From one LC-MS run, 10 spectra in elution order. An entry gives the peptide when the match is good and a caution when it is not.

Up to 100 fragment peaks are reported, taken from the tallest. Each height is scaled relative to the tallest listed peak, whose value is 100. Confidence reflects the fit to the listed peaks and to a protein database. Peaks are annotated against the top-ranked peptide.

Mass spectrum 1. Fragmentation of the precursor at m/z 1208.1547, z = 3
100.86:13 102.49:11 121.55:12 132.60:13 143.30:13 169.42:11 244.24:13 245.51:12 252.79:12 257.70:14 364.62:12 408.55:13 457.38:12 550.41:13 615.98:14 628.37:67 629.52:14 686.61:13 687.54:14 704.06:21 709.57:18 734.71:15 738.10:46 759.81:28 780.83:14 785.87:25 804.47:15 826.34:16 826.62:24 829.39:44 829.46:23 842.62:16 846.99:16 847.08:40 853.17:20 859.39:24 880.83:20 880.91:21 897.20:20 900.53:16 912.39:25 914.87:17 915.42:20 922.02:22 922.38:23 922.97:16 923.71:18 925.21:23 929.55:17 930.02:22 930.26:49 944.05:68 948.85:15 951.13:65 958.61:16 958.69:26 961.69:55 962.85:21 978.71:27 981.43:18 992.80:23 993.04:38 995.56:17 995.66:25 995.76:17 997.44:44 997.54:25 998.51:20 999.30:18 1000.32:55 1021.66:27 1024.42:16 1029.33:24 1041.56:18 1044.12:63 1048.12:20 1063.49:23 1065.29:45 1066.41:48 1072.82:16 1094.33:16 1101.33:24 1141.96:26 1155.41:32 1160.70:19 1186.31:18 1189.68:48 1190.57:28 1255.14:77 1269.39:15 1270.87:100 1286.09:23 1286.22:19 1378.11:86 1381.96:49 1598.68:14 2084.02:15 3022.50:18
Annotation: none made
Top candidate: none found

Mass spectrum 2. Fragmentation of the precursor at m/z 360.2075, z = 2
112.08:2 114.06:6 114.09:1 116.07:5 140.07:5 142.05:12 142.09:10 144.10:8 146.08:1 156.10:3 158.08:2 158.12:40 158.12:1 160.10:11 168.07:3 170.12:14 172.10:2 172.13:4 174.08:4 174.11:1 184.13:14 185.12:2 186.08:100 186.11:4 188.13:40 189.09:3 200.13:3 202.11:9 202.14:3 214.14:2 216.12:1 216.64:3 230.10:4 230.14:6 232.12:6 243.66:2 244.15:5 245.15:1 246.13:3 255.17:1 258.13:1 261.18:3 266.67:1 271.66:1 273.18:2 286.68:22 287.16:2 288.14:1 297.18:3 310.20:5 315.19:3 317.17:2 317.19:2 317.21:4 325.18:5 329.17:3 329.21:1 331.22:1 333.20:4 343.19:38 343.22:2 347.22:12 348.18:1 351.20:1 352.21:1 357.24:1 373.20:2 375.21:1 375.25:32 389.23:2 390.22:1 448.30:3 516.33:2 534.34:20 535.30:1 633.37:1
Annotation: none made
Top candidate: not identified

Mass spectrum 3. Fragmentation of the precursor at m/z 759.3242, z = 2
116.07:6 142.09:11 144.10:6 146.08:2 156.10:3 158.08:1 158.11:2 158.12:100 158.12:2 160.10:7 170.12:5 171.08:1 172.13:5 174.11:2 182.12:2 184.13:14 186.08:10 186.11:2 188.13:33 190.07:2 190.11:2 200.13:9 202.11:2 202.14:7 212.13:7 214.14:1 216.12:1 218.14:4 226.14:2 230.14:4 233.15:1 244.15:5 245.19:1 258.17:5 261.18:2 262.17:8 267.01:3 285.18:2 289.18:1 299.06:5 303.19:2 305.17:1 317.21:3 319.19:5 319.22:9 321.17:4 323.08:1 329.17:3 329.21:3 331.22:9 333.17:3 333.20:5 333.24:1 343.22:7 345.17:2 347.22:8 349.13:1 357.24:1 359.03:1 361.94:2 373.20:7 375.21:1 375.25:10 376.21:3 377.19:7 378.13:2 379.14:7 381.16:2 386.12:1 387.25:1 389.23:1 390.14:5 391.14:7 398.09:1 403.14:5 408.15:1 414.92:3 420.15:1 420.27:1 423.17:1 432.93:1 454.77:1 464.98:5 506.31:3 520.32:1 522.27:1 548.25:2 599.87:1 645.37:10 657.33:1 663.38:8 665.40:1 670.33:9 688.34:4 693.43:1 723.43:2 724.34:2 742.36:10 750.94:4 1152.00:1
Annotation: none made
Top candidate: no confident match

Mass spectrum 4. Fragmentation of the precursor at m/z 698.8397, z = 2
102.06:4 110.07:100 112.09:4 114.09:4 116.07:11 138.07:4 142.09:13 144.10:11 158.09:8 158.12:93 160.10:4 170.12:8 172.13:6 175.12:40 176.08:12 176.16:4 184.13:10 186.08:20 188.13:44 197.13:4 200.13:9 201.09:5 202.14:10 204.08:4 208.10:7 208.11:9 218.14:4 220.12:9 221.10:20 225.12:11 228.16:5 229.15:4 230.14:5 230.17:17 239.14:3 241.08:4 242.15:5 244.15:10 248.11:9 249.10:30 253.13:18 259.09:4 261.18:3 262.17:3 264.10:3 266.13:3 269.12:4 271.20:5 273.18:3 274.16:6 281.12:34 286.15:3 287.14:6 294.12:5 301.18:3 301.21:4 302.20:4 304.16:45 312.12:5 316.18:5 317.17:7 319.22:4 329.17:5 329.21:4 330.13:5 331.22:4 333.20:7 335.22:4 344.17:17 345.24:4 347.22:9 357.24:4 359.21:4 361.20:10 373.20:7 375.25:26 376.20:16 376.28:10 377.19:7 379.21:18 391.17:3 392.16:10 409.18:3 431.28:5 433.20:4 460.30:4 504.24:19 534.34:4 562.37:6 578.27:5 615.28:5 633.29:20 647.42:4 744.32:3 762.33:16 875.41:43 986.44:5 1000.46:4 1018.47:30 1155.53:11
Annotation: none made
Top candidate: unassigned

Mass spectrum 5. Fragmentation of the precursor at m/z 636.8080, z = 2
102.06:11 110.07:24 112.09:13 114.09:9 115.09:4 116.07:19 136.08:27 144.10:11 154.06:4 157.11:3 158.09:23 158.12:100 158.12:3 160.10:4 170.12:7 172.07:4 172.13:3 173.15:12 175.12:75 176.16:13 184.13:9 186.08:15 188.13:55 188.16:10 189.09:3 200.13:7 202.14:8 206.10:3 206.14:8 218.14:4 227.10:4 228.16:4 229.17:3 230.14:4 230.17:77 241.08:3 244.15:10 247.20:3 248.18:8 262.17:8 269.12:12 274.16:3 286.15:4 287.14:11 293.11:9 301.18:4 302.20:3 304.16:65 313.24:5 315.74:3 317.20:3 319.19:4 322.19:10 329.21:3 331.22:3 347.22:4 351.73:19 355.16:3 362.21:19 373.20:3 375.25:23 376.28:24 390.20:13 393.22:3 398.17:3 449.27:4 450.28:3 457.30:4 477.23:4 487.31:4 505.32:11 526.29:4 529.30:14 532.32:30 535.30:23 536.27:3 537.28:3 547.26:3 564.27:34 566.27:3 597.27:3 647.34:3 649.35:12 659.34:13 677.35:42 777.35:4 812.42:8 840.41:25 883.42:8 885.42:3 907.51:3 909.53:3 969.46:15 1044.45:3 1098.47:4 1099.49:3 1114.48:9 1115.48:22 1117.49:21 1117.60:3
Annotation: 102.06 (imm. E), 112.09 (imm. R-NH3), 136.08 (imm. Y), 157.11 (y1-H2O), 158.09 (y1-NH3), 175.12 (y1), 230.17 (tag ion), 286.15 (y2-H2O), 287.14 (y2-NH3), 304.16 (y2), 362.21 (a1), 390.20 (b1), 477.23 (b2), 536.27 (a3), 564.27 (b3), 649.35 (a4), 659.34 (b4-H2O), 677.35 (b4), 812.42 (a5), 840.41 (b5), 883.42 (y7), 969.46 (b6)
Top candidate: [TMT6plex]-C[Carbamidomethyl]SSLYEER
Conf.: probable, 90%
Could also be: none close
Mods: a TMT 6/10/11-plex tag on the N-terminus and carbamidomethylation on C1 | Monoisotopic mass: 1271.6019 Da | Error: -0.3 ppm | Intensity explained: 41% | Organism: Mus musculus

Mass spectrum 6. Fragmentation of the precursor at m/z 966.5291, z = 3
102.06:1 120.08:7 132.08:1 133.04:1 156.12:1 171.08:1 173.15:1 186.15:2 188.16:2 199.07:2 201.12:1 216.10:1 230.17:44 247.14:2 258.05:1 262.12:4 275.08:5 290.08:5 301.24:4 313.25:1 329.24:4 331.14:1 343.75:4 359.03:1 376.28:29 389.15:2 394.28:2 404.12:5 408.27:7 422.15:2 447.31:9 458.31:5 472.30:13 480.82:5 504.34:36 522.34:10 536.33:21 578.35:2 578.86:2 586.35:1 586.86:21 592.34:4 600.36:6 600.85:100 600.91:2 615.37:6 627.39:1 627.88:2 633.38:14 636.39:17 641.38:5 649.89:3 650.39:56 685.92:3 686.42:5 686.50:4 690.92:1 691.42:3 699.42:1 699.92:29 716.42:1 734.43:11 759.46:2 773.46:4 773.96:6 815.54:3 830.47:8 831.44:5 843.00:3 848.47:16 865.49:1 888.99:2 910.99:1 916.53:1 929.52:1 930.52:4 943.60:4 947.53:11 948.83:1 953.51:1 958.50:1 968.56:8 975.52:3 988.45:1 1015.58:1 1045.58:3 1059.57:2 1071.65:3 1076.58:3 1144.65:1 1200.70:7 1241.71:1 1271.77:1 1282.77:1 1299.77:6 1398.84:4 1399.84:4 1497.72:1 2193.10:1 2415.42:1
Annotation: none made
Top candidate: no peptide assigned

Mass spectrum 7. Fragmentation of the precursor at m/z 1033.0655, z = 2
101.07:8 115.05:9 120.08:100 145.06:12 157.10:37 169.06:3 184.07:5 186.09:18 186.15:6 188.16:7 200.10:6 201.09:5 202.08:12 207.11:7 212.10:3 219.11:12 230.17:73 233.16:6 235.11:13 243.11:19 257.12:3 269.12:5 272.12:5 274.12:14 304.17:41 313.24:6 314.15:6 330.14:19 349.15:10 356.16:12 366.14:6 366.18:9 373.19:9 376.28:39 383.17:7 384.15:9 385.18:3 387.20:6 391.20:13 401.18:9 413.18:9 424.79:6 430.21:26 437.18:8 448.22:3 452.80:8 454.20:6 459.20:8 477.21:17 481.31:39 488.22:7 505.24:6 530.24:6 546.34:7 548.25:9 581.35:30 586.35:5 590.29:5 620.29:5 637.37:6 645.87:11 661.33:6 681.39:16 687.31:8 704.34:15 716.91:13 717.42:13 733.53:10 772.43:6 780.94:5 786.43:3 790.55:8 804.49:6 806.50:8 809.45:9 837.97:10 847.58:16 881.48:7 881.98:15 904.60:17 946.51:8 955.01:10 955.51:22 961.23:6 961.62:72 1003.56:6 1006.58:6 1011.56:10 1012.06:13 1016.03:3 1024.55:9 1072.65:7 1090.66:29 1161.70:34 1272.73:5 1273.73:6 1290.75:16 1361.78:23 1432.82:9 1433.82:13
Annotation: none made
Top candidate: unknown

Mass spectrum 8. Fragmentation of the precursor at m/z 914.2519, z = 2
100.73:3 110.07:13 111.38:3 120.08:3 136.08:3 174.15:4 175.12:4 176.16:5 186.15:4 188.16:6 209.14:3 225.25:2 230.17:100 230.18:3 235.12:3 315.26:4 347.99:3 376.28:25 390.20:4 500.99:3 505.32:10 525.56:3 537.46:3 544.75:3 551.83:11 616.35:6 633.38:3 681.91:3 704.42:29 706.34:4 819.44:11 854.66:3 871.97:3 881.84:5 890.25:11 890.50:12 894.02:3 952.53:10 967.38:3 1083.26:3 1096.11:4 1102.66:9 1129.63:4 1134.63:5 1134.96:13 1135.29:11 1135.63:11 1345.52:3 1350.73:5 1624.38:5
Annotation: none made
Top candidate: unidentified

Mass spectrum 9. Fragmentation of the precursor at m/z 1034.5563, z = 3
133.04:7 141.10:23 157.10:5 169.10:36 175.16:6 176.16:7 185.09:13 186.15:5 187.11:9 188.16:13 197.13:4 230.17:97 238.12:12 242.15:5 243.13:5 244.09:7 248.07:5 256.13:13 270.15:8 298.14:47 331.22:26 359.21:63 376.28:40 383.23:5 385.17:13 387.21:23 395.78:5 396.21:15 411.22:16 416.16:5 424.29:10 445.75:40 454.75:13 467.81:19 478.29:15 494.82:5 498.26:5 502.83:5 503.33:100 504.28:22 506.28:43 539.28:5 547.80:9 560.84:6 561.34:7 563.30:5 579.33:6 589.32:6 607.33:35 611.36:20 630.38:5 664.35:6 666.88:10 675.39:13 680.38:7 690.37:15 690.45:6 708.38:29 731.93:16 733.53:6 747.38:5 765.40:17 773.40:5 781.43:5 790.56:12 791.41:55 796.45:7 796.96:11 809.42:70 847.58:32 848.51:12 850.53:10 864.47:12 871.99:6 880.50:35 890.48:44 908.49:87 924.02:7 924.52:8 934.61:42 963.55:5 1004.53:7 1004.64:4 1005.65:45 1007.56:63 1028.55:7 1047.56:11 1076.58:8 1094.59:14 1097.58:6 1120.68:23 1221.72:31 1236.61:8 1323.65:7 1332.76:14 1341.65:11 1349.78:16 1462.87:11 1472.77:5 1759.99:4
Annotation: none made
Top candidate: unknown

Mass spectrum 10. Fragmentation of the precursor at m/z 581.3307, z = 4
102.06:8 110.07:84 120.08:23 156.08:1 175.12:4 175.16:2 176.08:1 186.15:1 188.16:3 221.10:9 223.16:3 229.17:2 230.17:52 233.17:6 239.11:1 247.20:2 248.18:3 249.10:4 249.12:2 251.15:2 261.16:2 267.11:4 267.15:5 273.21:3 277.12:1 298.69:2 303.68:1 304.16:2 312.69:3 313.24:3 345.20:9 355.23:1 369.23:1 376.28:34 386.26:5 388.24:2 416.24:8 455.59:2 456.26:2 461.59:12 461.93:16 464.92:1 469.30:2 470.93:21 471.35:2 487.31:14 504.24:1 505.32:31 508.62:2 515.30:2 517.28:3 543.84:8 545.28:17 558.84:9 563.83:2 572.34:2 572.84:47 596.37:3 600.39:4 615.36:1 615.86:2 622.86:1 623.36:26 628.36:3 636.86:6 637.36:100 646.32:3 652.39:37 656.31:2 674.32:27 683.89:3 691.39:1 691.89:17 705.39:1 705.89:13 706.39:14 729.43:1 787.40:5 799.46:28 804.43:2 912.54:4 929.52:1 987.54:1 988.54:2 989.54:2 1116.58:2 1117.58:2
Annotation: 102.06 (imm. E), 110.07 (imm. H), 120.08 (imm. F), 223.16 (internal HL-CO), 230.17 (tag ion), 233.17 (internal LF-CO), 239.11 (internal EH-CO), 249.10 (internal EH-H2O), 249.12 (internal FE-CO), 251.15 (internal HL), 261.16 (internal LF), 267.11 (internal EH), 277.12 (internal FE), 345.20 (b1), 376.28 (y1), 388.24 (a2), 416.24 (b2), 470.93 (b8+++), 471.35 (internal IK[TMT6plex]), 487.31 (y2-H2O), 505.32 (y2), 508.62 (b9+++), 517.28 (a3), 545.28 (b3), 563.83 (b6-H2O++), 572.84 (b6++), 600.39 (internal EIK[TMT6plex]), 628.36 (b7-H2O++), 637.36 (b7++), 646.32 (a4), 652.39 (y3), 656.31 (b4-H2O), 674.32 (b4), 705.89 (b8++), 706.39 (b8++ iso1), 729.43 (internal EEIK[TMT6plex]), 787.40 (b5), 799.46 (y4), 912.54 (y5)
Top candidate: [TMT6plex]-DAEEIK[TMT6plex]EHLFFEK[TMT6plex]
Conf.: confident, 99%
Could also be: none close
Mods: a TMT 6/10/11-plex tag on the N-terminus, a TMT 6/10/11-plex tag on K6 and a TMT 6/10/11-plex tag on K13 | Monoisotopic mass: 2321.2876 Da | Error: +2.6 ppm | Intensity explained: 77% | Organism: Mus musculus

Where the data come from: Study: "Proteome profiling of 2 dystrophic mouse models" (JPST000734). The sample analysed here came from Mus musculus. Sample details: strain: C57BL/6 background; material: tibialis anterior muscle; health: mixed: healthy and Duchenne muscular dystrophy models; time: 16 weeks of age; multiplexed genotypes: wild type, mdx, mdx52 (3 mice each); fraction: IEF fraction 54. Proteins were cut into peptides with trypsin. Which instrument and fragmentation? Q Exactive and HCD.